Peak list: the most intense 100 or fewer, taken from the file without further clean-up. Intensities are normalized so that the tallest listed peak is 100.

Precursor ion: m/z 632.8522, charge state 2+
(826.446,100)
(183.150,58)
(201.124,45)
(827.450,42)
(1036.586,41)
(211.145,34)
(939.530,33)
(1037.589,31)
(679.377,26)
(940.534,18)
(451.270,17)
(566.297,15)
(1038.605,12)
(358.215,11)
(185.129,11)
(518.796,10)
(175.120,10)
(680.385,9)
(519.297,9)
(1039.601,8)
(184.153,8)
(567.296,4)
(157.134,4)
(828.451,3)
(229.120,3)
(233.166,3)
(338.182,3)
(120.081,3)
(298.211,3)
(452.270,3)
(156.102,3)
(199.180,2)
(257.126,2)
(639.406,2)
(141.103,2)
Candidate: DIPLFLDLYR
Match probability: 0.99
Runners-up: n/a
Molecular formula: C61H93N13O16 | Monoisotopic mass: 1263.6863 Da | Error: +2.8 ppm | Backbone bonds with an ion: 8 of 9 | Protein: Alcohol dehydrogenase, zinc-containing (BruAb2_0800, Q577J1) | Species: Brucella abortus | Observed mass: 1263.690 Da
Explained peaks: y1 = 175.120, y2 = 338.182, y3 = 451.270, y4 = 566.297, y5 = 679.377, y6 = 826.446, y7 = 939.530, y8 = 1036.586, y8^2+ = 518.796, b2 = 229.120, a2 = 201.124, internal IP-CO = 183.150, internal IP = 211.145, internal PLF = 358.215, immonium F = 120.081, internal IP-CO 13C = 184.153, y3 13C = 452.270, y8^2+ 13C = 519.297, y4 13C = 567.296, y5 13C = 680.385, y6 13C = 827.450, y6 13C2 = 828.451, y7 13C = 940.534, y8 13C = 1037.589

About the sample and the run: The sample was obtained from Brucella abortus. Conditions of this sample: strain: 104-M; material: cells. The protease here was trypsin. Measured on Q Exactive.